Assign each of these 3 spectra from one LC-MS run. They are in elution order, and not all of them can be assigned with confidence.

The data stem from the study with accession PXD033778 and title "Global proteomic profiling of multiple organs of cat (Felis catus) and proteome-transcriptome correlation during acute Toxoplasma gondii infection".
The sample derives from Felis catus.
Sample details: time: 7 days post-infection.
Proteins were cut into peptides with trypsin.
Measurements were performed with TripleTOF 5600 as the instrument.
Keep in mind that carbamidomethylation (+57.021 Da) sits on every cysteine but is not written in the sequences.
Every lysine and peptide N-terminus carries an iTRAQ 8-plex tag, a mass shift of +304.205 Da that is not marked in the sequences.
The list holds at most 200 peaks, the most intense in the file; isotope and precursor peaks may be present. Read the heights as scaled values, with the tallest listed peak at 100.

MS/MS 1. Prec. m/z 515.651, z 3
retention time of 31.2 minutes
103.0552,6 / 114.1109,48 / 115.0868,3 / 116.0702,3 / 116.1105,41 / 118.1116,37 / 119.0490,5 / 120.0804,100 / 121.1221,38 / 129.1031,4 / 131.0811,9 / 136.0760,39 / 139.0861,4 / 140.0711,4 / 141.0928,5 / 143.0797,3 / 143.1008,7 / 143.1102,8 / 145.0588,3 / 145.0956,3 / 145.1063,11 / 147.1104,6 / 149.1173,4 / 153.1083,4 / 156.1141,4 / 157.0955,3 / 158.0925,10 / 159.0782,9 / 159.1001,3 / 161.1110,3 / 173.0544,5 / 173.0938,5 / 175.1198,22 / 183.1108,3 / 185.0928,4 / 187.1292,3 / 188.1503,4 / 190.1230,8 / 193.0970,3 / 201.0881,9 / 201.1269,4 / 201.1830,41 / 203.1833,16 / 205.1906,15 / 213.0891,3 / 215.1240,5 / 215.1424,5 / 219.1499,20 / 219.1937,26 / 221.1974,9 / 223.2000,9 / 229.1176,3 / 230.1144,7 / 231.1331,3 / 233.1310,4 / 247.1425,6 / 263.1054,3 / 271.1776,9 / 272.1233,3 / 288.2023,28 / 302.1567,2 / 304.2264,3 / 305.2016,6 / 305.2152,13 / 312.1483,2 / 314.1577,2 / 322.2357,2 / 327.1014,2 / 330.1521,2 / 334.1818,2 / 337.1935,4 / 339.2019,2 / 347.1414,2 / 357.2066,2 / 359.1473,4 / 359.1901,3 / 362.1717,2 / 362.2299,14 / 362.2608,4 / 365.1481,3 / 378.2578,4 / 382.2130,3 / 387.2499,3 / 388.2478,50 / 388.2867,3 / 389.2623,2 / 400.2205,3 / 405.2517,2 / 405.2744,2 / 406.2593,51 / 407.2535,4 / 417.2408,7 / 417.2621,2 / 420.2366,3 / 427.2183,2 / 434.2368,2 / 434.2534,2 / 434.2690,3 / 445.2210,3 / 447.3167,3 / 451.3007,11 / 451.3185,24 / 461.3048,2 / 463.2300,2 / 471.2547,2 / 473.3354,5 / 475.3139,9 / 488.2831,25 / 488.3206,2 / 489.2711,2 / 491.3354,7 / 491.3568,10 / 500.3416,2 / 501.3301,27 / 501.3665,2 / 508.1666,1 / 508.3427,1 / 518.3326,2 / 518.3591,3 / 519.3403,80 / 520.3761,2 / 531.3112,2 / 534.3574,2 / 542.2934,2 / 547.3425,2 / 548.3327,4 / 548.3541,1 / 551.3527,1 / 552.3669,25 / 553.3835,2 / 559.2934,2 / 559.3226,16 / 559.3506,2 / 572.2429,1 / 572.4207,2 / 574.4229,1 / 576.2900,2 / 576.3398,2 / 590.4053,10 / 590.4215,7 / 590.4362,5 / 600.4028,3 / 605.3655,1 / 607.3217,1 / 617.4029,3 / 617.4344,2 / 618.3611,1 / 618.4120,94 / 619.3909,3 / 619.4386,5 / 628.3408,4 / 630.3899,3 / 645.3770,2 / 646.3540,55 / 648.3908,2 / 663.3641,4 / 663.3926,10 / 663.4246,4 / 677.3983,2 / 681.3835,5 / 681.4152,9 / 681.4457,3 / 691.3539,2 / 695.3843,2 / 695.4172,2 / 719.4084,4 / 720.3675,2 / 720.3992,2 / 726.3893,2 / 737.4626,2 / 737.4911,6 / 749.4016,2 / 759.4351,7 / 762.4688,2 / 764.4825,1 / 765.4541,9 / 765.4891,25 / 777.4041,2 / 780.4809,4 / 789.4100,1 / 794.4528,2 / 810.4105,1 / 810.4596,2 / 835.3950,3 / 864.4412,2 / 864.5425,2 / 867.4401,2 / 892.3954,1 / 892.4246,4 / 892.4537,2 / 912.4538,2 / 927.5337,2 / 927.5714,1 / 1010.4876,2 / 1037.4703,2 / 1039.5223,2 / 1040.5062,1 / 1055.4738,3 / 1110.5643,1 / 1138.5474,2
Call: TIVFVETK
Confidence: 0.50
Lower-ranked matches: TLVFVETK (0.50)
Leucine and isoleucine cannot be told apart here.
Measured neutral mass: 1543.931 Da
Fragment ions under the best match:
| m/z | ion |
|---|---|
| 451.3185 | y1 |
| 552.3669 | y2 |
| 681.4152 | y3 |
| 780.4809 | y4 |
| 927.5337 | y5 |
| 406.2593 | b1 |
| 519.3403 | b2 |
| 618.4120 | b3 |
| 765.4891 | b4 |
| 864.5425 | b5 |
| 534.3574 | y2-H2O |
| 663.3926 | y3-H2O |
| 762.4688 | y4-H2O |
| 501.3301 | b2-H2O |
| 600.4028 | b3-H2O |
| 491.3568 | a2 |
| 590.4215 | a3 |
| 737.4911 | a4 |
| 305.2152 | cleaved tag |
| 114.1109 | tag reporter |
| 116.1105 | tag reporter |
| 118.1116 | tag reporter |
| 121.1221 | tag reporter |

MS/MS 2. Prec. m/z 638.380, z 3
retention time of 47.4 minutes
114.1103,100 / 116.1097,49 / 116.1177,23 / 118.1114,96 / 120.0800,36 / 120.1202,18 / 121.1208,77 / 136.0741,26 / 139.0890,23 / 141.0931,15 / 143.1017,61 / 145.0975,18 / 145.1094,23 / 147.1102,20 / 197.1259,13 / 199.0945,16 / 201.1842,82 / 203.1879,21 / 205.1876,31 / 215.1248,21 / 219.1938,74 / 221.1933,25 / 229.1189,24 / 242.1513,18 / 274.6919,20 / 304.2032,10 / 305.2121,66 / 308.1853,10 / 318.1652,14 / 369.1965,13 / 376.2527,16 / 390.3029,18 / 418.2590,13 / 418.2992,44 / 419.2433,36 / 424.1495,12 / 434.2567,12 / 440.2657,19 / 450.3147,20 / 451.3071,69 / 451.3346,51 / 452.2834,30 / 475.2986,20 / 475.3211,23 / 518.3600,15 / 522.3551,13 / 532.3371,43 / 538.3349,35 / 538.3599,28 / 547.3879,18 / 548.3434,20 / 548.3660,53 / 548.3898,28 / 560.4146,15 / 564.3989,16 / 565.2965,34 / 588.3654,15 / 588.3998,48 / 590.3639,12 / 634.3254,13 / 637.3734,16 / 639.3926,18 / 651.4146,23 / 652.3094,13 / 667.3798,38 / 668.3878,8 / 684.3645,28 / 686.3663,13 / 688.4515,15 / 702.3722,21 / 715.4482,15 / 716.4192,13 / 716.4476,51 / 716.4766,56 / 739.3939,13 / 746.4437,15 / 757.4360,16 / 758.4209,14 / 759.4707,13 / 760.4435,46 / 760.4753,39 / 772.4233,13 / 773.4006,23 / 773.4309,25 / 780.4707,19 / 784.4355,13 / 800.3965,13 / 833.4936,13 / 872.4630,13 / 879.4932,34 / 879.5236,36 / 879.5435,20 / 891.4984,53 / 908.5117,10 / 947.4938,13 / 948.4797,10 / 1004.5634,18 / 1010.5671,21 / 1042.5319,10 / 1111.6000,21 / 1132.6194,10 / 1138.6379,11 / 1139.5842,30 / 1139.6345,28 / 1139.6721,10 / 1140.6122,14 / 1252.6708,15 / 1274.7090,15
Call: LGLQYMELIPK
Confidence: 0.99
Modified residues: only the fixed ones
Share of listed intensity explained: 29%
Bond coverage: 9 of 10
Protein match: LIM and cysteine rich domains 1 (LMCD1, A0ABI7VXJ9)
Measured neutral mass: 1912.118 Da
Order not fixed by the main ion series: P10-K11
Fragment ions:
| m/z | ion |
|---|---|
| 548.3660 | y2 |
| 274.6919 | y2^2+ |
| 418.2992 | b1 |
| 475.3211 | b2 |
| 588.3998 | b3 |
| 716.4476 | b4 |
| 879.5236 | b5 |
| 1010.5671 | b6 |
| 1139.5842 | b7 |
| 1252.6708 | b8 |
| 390.3029 | a1 |
| 560.4146 | a3 |
| 136.0741 | immonium Y |
| 305.2121 | cleaved tag |
| 114.1103 | tag reporter |
| 116.1097 | tag reporter |
| 116.1177 | tag reporter |
| 118.1114 | tag reporter |
| 120.1202 | tag reporter |
| 121.1208 | tag reporter |

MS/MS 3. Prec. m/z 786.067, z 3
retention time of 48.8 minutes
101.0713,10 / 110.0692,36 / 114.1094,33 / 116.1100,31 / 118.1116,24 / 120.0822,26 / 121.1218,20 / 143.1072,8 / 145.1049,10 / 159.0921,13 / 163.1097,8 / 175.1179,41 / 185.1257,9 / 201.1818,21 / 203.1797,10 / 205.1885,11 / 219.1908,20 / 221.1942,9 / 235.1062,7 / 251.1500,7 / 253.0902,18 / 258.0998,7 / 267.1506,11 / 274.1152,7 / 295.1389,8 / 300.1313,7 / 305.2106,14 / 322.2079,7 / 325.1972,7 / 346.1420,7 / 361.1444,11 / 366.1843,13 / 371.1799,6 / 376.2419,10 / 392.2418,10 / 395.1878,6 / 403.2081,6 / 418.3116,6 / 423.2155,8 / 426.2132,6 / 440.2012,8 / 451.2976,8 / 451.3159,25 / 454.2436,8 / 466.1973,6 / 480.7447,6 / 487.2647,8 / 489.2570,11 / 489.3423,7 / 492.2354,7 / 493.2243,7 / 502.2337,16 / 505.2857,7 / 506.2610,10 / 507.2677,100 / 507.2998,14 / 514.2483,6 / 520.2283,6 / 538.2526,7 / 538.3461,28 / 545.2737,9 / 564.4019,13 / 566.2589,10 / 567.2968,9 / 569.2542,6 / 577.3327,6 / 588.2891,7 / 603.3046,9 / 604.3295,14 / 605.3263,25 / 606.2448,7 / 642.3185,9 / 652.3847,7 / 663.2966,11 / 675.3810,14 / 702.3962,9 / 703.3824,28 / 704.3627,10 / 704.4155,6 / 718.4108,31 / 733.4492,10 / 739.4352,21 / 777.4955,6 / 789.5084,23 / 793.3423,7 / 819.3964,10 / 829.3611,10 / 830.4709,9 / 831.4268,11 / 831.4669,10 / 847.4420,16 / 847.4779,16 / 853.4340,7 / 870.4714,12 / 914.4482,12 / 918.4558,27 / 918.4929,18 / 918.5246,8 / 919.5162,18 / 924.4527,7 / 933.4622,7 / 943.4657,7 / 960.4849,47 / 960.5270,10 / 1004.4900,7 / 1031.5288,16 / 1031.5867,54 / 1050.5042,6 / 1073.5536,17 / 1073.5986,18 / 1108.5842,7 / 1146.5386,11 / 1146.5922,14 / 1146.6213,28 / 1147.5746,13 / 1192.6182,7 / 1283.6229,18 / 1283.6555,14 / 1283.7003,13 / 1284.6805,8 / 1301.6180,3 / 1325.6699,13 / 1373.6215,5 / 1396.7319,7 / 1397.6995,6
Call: SDPVQELHDLAEITTLDR
Confidence: 0.90
Modified residues: only the fixed ones
Share of listed intensity explained: 41%
Bond coverage: 14 of 17
Protein match: Endoplasmic reticulum protein 44 (ERP44, A0ABI7X669)
Measured neutral mass: 2355.179 Da
Order not fixed by the main ion series: T14-D17
Fragment ions:
| m/z | ion |
|---|---|
| 175.1179 | y1 |
| 605.3263 | y5 |
| 718.4108 | y6 |
| 847.4420 | y7 |
| 918.4929 | y8 |
| 1031.5867 | y9 |
| 1146.5922 | y10 |
| 1283.6555 | y11 |
| 1396.7319 | y12 |
| 392.2418 | b1 |
| 507.2677 | b2 |
| 604.3295 | b3 |
| 703.3824 | b4 |
| 831.4669 | b5 |
| 960.4849 | b6 |
| 1073.5986 | b7 |
| 1325.6699 | b9 |
| 588.2891 | y5-NH3 |
| 489.2570 | b2-H2O |
| 943.4657 | b6-NH3 |
| 1192.6182 | b8-H2O |
| 918.4558 | b14-NH3^2+ |
| 101.0713 | immonium Q |
| 110.0692 | immonium H |
| 305.2106 | cleaved tag |
| 114.1094 | tag reporter |
| 116.1100 | tag reporter |
| 118.1116 | tag reporter |
| 121.1218 | tag reporter |